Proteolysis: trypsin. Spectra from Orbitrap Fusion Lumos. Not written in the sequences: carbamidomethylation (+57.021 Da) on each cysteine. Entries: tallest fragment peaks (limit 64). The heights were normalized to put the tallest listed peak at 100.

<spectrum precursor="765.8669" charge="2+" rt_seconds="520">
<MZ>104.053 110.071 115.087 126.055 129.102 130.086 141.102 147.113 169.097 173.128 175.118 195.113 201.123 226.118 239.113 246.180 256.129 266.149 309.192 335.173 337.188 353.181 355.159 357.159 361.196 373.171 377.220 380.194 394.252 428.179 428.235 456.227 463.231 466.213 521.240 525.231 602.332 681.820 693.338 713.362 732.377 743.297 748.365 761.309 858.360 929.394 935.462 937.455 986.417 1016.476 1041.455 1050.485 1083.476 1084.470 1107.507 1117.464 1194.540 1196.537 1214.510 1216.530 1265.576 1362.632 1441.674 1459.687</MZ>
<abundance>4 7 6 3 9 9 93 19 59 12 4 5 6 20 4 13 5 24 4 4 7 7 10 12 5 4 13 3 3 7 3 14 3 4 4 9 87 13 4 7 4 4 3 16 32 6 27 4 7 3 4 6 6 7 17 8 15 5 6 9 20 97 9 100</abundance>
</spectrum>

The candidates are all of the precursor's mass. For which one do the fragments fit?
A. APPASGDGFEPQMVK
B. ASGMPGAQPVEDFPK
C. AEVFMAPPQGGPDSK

APPASGDGFEPQMVK, choice A.

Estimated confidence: near certain
What each peak is: 147.113 y1, 246.180 y2, 377.220 y3, 602.332 y5, 935.462 y8, 1050.485 y9, 1107.507 y10, 1194.540 y11, 1265.576 y12, 1362.632 y13, 681.820 y13++, 1459.687 y14, 169.097 b2, 266.149 b3, 337.188 b4, 929.394 b10, 129.102 y1-H2O, 130.086 y1-NH3, 713.362 y6-H2O, 1441.674 y14-H2O, 463.231 b6-H2O, 141.102 a2, 309.192 a4, 195.113 int(PP), 226.118 int(PQ), 256.129 int(PAS), 353.181 int(PPAS), 355.159 int(EPQ), 357.159 int(PQM), 428.179 int(PASGD), 456.227 int(PQMV), 525.231 int(PPASGD), 104.053 imm(M)